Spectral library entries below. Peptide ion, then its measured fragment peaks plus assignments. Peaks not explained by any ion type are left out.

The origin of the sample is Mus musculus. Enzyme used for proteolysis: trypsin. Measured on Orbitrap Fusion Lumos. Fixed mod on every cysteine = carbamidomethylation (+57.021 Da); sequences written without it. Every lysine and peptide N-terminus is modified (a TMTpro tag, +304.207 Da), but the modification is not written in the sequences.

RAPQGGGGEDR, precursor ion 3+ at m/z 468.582
112.087 ... 16.9 [immonium R-NH3]
158.092 ... 20.1 [y1-NH3]
175.119 ... 90.9 [y1]
226.118 ... 9.5 [int(PQ)]
231.161 ... 14.5 [b1++]
273.119 ... 10.4 [y2-NH3]
290.146 ... 57.3 [y2]
515.326 ... 53.9 [b2-NH3]
557.799 ... 18.2 [b9++]
590.252 ... 15.6 [y6]
615.312 ... 11.7 [b10++]
647.273 ... 50.3 [y7]
758.305 ... 28.9 [y8-NH3]
775.332 ... 16.9 [y8]
872.384 ... 59.1 [y9]
943.421 ... 35.2 [y10]
985.550 ... 17.8 [b8]
1403.730 ... 100.0 [p]
Match confidence: 0.99

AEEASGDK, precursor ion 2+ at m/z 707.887
305.214 ... 51.7 [intact tag]
348.256 ... 32.6 [a1]
376.251 ... 58.9 [b1]
451.319 ... 100.0 [y1]
477.297 ... 17.1 [a2]
505.293 ... 67.9 [b2]
566.346 ... 11.0 [y2]
606.341 ... 12.5 [a3]
623.366 ... 28.3 [y3]
634.336 ... 79.4 [b3]
677.379 ... 13.6 [a4]
705.372 ... 48.3 [b4]
710.399 ... 24.1 [y4]
764.407 ... 13.3 [y5-NH3]
781.434 ... 25.1 [y5]
792.403 ... 25.5 [b5]
849.425 ... 14.7 [b6]
910.478 ... 9.5 [y6]
964.451 ... 45.0 [b7]
1039.522 ... 10.4 [y7]
Match confidence: 0.99

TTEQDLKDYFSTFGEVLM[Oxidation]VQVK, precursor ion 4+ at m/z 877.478
120.080 ... 41.6 [immonium F]
136.075 ... 26.3 [immonium Y]
228.133 ... 8.4 [int(VQ)]
261.124 ... 8.5 [int(LM[Oxidation])]
305.214 ... 34.7 [intact tag]
406.261 ... 12.1 [b1]
451.319 ... 100.0 [y1]
507.309 ... 7.8 [b2]
548.336 ... 8.6 [int(KD)]
550.387 ... 31.6 [y2]
636.351 ... 15.5 [b3]
661.419 ... 19.0 [y3-NH3]
678.446 ... 17.4 [y3]
777.514 ... 12.2 [y4]
879.436 ... 26.1 [b5]
1424.821 ... 24.4 [b7]
1539.847 ... 69.1 [b8]
1849.978 ... 24.3 [b10]
1937.013 ... 7.6 [b11]
2020.049 ... 17.0 [b12-H2O]
Match confidence: 0.99

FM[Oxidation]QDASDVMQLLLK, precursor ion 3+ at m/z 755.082
120.080 ... 20.5 [immonium F]
242.149 ... 6.2 [int(QL)]
244.092 ... 7.2 [int(QD)]
260.105 ... 8.9 [int(MQ)]
305.214 ... 21.1 [intact tag]
451.319 ... 100.0 [y1]
452.282 ... 16.8 [b1]
564.403 ... 63.5 [y2]
599.318 ... 23.4 [b2]
677.487 ... 25.7 [y3]
727.376 ... 10.6 [b3]
778.405 ... 10.9 [b4-CH4SO]
790.571 ... 8.3 [y4]
825.375 ... 9.2 [b4-NH3]
842.402 ... 54.0 [b4]
913.438 ... 33.4 [b5]
1000.470 ... 9.0 [b6]
1051.499 ... 17.2 [b7-CH4SO]
1097.487 ... 10.2 [b7-H2O]
1115.497 ... 54.5 [b7]
1214.565 ... 17.2 [b8]
1345.608 ... 8.7 [b9]
Match confidence: 0.99

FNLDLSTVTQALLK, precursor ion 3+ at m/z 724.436
120.080 ... 10.6 [immonium F]
201.123 ... 6.1 [int(LS)]
230.113 ... 9.0 [int(TQ)]
301.150 ... 6.0 [int(TQA)]
305.214 ... 11.8 [intact tag]
451.319 ... 68.2 [y1]
452.282 ... 9.8 [b1]
564.403 ... 47.7 [y2]
566.325 ... 18.8 [b2]
677.487 ... 23.5 [y3]
679.408 ... 17.2 [b3]
748.524 ... 14.6 [y4]
794.435 ... 100.0 [b4]
907.519 ... 40.4 [b5]
976.540 ... 21.3 [b6-H2O]
977.628 ... 5.5 [y6]
994.552 ... 21.2 [b6]
1077.587 ... 33.8 [b7-H2O]
1095.598 ... 9.5 [b7]
1176.656 ... 10.4 [b8-H2O]
1277.704 ... 5.0 [b9-H2O]
1295.716 ... 8.9 [b9]
1494.810 ... 6.7 [b11]
Match confidence: 0.99